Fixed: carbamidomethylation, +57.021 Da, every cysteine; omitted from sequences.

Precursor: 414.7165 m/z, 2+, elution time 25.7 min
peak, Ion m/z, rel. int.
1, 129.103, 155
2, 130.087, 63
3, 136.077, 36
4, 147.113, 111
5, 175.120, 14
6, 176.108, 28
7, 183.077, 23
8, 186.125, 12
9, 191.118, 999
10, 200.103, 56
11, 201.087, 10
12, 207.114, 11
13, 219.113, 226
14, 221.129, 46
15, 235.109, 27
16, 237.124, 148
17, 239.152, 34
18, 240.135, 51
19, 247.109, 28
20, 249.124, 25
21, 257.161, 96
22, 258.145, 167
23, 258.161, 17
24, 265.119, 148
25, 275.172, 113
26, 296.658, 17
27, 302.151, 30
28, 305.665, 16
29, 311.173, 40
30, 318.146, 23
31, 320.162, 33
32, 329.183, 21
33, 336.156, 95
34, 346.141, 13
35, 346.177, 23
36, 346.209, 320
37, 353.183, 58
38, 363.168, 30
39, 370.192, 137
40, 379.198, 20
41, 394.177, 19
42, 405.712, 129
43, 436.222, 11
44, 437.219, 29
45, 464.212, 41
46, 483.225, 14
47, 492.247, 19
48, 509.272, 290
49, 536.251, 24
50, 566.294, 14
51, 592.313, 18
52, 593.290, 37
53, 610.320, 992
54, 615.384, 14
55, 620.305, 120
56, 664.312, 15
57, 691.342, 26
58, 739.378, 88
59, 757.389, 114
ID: AFTYAQK, probability 99%
Modifications: none
Calculated mass: 827.4178 Da
Mass error: +0.8 ppm
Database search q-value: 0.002
Protein: Chlorophyll a-b binding protein, chloroplastic (Lhcb3, Q9ZSJ4)
Position in protein: 258-264
Measured neutral mass: 827.418 Da
Termini: one end was not made by the enzyme
Order not shown by the fragments: none
Annotation: y(1) at 147.113 | y(2) at 275.172 | y(3) at 346.209 | y(4) at 509.272 | y(5) at 610.320 | y(5)^2+ at 305.665 | y(6) at 757.389 | y(6)^2+ at 379.198 | b(2) at 219.113 | b(3) at 320.162 | b(4) at 483.225 | y(1)-H2O at 129.103 | y(1)-NH3 at 130.087 | y(2)-H2O at 257.161 | y(2)-NH3 at 258.145 | y(3)-NH3 at 329.183 | y(4)-NH3 at 492.247 | y(5)-H2O at 592.313 | y(5)-NH3 at 593.290 | y(5)-H2O^2+ at 296.658 | y(6)-H2O at 739.378 | y(6)-H2O^2+ at 370.192 | b(3)-H2O at 302.151 | b(5)-H2O at 536.251 | b(6)-H2O at 664.312 | a(2) at 191.118 | parent-H2O^2+ at 405.712 | int. AQ at 200.103 | int. YA-CO at 207.114 | int. FT-CO at 221.129 | int. YA at 235.109 | int. TY-CO at 237.124 | int. TY-H2O at 247.109 | int. FT at 249.124 | int. TY at 265.119 | int. TYA-H2O at 318.146 | int. TYA at 336.156 | int. YAQ at 363.168 | int. TYAQ at 464.212 | imm(Y) at 136.077

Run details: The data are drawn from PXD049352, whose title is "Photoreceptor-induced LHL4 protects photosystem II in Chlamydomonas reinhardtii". The analysed material came from Chlamydomonas reinhardtii. Digestion: trypsin. Measured on Orbitrap Exploris 480.